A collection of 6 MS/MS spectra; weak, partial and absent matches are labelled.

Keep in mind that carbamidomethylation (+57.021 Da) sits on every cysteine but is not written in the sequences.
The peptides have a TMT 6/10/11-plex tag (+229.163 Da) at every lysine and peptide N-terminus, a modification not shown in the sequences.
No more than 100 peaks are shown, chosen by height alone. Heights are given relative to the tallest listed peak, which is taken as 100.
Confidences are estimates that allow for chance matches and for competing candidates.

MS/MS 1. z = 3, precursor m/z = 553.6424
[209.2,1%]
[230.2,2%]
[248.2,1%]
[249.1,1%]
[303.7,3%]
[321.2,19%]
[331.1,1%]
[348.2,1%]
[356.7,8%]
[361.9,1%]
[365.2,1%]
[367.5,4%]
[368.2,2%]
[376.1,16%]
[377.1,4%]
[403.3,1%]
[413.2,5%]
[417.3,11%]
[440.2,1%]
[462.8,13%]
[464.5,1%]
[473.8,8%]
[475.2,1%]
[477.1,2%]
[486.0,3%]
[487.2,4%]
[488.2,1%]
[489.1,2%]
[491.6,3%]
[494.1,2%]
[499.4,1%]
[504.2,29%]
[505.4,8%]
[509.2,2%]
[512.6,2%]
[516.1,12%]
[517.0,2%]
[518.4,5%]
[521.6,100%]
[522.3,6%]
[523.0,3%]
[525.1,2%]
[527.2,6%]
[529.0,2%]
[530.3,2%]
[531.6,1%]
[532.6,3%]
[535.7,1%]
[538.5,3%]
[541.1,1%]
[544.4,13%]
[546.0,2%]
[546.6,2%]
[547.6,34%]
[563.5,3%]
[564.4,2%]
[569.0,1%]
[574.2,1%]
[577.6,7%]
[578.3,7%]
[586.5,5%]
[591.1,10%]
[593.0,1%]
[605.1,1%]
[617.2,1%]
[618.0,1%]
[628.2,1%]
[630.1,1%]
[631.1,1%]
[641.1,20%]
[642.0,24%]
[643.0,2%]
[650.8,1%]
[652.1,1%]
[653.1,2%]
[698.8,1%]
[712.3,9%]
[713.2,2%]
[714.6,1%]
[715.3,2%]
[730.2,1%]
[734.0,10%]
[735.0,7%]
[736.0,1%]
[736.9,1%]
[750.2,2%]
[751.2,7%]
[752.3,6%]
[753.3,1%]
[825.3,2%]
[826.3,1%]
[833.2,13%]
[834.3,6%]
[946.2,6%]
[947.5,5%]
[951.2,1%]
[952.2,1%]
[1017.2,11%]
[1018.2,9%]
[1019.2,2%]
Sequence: SCQEVLAHQK via the M+1 peak (near certain, 99%)
Order taken from the database: S1-C2
Ion assignments:
ion	m/z
y1	376.1
y2	504.2
y3	641.1
y3^2+	321.2
y4	712.3
y4^2+	356.7
y5	825.3
y5^2+	413.2
y6^2+	462.8
y7^2+	527.2
y8^2+	591.1
b4	734.0
b5	833.2
b5^2+	417.3
b6	946.2
b7	1017.2
b8^2+	577.6
b9^2+	642.0
y2-NH3	487.2
y1 isotope	377.1
y2-NH3 isotope	488.2
y2 isotope	505.4
y4 isotope	713.2
y5 isotope	826.3
b5 isotope	834.3

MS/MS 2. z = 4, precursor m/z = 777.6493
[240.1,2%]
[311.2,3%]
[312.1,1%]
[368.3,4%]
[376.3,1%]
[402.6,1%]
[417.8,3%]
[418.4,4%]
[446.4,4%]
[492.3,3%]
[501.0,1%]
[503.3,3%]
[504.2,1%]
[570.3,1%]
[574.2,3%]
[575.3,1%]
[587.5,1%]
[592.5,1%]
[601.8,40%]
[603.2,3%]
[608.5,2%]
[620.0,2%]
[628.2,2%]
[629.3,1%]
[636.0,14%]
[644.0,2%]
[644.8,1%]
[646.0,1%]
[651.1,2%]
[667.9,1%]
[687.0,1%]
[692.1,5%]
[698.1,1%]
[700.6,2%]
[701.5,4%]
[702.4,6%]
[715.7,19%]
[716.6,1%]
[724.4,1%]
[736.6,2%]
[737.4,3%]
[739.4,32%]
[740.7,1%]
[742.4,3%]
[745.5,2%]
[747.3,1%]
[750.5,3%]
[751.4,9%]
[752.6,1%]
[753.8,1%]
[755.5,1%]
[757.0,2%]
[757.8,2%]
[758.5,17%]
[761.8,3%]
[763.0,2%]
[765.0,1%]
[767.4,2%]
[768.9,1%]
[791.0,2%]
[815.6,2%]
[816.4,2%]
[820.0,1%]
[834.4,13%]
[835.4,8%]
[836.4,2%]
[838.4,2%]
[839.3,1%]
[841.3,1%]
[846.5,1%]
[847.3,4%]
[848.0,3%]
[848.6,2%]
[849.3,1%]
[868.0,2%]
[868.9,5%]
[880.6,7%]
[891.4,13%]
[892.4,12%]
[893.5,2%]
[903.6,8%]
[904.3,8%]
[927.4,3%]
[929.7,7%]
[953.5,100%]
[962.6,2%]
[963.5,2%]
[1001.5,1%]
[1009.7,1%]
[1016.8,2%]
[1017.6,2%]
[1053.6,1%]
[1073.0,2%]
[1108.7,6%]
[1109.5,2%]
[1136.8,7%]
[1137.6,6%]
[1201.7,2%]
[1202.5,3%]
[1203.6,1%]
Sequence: YAASDSEPERDELLVPAAAGPYATVQR via the M+2 peak (near certain, 99%)
Order taken from the database: Y1-E7, P8-L14, P16-A19, P21-Y22, T24-R27
Ion assignments:
ion	m/z
y4	503.3
y5	574.2
y7	834.4
y7^2+	417.8
y8	891.4
y12	1201.7
y12^2+	601.8
b7	953.5
b14^2+	903.6
b20^2+	1136.8
y7-H2O	816.4
y5 isotope	575.3
y7 isotope	835.4

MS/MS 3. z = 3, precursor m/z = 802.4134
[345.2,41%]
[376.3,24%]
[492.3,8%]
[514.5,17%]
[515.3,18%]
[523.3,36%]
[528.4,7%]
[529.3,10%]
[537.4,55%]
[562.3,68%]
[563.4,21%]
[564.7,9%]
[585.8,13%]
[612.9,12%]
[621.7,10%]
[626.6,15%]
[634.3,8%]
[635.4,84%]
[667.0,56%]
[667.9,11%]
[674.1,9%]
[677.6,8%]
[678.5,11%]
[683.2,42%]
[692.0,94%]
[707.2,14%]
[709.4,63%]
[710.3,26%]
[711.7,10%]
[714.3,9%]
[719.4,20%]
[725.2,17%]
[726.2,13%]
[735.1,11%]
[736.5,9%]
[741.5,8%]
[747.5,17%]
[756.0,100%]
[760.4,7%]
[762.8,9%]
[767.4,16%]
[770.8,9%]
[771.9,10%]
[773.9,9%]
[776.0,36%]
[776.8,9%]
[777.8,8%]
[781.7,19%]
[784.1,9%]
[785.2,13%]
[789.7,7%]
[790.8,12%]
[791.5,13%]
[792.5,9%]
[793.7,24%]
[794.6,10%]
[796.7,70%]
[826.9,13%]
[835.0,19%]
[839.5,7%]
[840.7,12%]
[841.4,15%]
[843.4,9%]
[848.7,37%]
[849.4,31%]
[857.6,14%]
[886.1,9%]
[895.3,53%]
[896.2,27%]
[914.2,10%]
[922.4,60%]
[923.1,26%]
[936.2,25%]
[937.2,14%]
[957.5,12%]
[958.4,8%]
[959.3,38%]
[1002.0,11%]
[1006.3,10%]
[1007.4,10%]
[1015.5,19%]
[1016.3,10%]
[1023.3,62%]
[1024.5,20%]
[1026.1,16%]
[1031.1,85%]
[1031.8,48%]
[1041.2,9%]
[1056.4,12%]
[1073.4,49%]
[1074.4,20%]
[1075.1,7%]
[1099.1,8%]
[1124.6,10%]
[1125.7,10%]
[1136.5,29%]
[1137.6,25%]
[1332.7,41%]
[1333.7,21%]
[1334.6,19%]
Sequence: N[Deamidated]GYCPNHPVIQWFWK (very likely, 95%)
Mass error: -0.4 ppm | Order taken from the database: G2-C4, P5-H7
Ion assignments:
ion	m/z
y1	376.3
y2	562.3
y3	709.4
y4	895.3
y6	1136.5
y8	1332.7
y8^2+	667.0
y11^2+	841.4
y14^2+	1031.1
b1	345.2
b4	725.2
b7	1073.4
b7^2+	537.4
b8^2+	585.8
b9^2+	635.4
b10^2+	692.0
b11^2+	756.0
b12^2+	848.7
b13^2+	922.4
b14^2+	1015.5
parent-H2O^3+	796.7
y2 isotope	563.4
y3 isotope	710.3
y4 isotope	896.2
b7 isotope	1074.4
y6 isotope	1137.6
y8 isotope	1333.7

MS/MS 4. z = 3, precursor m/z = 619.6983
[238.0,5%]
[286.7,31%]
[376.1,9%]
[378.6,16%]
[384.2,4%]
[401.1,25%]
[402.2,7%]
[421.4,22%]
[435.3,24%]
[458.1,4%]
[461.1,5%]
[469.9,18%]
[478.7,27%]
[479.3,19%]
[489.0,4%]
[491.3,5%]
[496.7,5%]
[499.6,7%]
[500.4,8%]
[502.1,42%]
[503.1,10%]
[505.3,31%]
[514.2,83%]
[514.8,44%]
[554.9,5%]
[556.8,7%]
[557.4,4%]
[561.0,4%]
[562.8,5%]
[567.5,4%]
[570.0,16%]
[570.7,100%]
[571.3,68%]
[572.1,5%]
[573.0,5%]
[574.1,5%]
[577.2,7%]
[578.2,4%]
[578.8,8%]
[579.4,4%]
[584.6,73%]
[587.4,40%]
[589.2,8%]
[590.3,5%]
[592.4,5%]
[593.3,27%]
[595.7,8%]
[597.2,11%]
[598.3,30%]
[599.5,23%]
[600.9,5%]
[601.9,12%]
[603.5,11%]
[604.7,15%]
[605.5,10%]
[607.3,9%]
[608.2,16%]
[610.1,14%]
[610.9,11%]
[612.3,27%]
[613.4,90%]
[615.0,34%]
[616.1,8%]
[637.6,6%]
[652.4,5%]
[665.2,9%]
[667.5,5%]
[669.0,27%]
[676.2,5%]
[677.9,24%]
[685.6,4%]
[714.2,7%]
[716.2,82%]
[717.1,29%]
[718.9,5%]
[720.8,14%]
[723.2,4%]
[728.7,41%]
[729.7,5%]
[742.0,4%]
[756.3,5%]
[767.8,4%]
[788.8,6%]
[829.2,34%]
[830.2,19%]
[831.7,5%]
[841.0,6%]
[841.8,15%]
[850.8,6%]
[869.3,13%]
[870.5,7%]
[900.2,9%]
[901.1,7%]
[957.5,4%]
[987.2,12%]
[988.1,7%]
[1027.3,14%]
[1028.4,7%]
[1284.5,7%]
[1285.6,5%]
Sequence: RADLAISAITITPER via the M+1 peak (near certain, 99%)
Order taken from the database: R1-D3, L4-A5, P13-E14
Ion assignments:
ion	m/z
y3	401.1
y4	502.1
y5	615.0
y6	716.2
y7	829.2
y8	900.2
y9	987.2
y12	1284.5
b3^2+	286.7
b5	756.3
b5^2+	378.6
b6	869.3
b6^2+	435.3
b7^2+	478.7
b8	1027.3
b8^2+	514.2
b9^2+	570.7
b11^2+	677.9
b12^2+	728.7
b14^2+	841.8
y5-H2O	597.2
b8-H2O^2+	505.3
b10-H2O^2+	612.3
parent-H2O^3+	613.4
y3 isotope	402.2
y4 isotope	503.1
y5 isotope	616.1
y6 isotope	717.1
y7 isotope	830.2
b6 isotope	870.5
y9 isotope	988.1
b8 isotope	1028.4
y12 isotope	1285.6

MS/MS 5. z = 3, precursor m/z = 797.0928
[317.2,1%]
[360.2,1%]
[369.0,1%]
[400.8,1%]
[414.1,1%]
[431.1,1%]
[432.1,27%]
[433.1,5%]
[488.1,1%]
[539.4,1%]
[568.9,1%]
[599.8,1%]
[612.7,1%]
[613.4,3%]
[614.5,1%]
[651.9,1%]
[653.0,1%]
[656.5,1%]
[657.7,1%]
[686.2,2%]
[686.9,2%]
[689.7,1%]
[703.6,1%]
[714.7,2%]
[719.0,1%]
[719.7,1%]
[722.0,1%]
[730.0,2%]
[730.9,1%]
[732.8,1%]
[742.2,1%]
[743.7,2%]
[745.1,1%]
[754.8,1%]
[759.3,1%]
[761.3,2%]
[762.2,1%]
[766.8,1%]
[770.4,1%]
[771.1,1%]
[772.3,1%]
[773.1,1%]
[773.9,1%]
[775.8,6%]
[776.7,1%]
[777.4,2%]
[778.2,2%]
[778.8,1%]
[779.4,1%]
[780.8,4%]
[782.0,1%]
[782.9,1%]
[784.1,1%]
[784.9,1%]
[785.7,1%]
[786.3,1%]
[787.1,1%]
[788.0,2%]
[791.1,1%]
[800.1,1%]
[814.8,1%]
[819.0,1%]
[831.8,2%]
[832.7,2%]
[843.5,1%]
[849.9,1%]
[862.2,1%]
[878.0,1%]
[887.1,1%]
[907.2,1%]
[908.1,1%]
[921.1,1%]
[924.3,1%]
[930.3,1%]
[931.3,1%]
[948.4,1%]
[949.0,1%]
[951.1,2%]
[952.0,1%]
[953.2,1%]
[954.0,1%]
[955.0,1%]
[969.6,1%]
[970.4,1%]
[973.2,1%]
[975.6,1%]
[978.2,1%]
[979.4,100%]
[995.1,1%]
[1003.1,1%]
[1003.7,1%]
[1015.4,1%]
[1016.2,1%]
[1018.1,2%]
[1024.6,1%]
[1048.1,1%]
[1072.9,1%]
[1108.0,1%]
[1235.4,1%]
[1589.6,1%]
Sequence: SDPRDPTSLLFPESELSIR via the M+1 peak (toss-up, 60%); alternatively other (toss-up, 40%)
Ion assignments:
ion	m/z
y17^2+	979.4
b2	432.1
y12-H2O^2+	686.9
b2 isotope	433.1

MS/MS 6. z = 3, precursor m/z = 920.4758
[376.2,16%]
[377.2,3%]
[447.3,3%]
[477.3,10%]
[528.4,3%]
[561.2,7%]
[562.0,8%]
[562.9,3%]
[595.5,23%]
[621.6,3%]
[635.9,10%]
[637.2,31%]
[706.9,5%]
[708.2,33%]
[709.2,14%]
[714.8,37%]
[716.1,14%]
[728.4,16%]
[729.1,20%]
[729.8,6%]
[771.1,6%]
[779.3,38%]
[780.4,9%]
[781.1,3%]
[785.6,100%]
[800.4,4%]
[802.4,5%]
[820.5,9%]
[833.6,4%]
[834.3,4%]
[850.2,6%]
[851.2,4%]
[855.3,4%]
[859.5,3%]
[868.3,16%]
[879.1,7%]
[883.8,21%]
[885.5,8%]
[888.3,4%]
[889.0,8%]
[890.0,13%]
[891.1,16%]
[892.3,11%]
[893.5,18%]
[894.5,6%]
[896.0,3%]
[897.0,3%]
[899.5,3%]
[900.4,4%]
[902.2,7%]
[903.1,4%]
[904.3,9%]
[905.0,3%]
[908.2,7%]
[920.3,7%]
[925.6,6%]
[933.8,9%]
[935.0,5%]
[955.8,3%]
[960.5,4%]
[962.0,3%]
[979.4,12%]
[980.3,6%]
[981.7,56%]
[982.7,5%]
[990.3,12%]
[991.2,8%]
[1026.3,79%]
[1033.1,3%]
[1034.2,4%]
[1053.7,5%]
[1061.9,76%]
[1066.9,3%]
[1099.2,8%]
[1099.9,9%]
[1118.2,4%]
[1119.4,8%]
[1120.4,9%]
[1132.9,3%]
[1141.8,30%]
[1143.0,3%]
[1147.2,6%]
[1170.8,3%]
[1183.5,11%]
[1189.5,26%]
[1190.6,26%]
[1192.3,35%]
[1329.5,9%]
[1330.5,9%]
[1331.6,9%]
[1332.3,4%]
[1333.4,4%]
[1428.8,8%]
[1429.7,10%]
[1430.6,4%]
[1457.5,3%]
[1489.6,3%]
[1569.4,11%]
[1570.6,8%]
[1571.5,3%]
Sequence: HQGTCFYFGELPLSLAACTK via the M+1 peak (near certain, 99%)
Order taken from the database: H1-F8, P12-L13
Ion assignments:
ion	m/z
y1	376.2
y2	477.3
y3	637.2
y4	708.2
y5	779.3
y7	979.4
y9	1189.5
y9^2+	595.5
y11^2+	716.1
b8^2+	635.9
b10^2+	729.1
b11^2+	785.6
b14^2+	933.8
b15^2+	990.3
b16^2+	1026.3
b17^2+	1061.9
b18^2+	1141.8
b19^2+	1192.3
b19-NH3^2+ or b19-H2O^2+	1183.5
y1 isotope	377.2
y4 isotope	709.2
y5 isotope	780.4
y7 isotope	980.3

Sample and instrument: Species of origin: Mus musculus. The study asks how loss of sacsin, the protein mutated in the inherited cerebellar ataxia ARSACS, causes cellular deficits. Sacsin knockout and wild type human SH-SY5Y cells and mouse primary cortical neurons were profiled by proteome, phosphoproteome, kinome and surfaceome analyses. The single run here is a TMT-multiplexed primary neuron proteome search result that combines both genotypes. The protease here was trypsin. Tandem mass spectra were obtained by CID. Expect fragment mass errors of up to 0.5 m/z.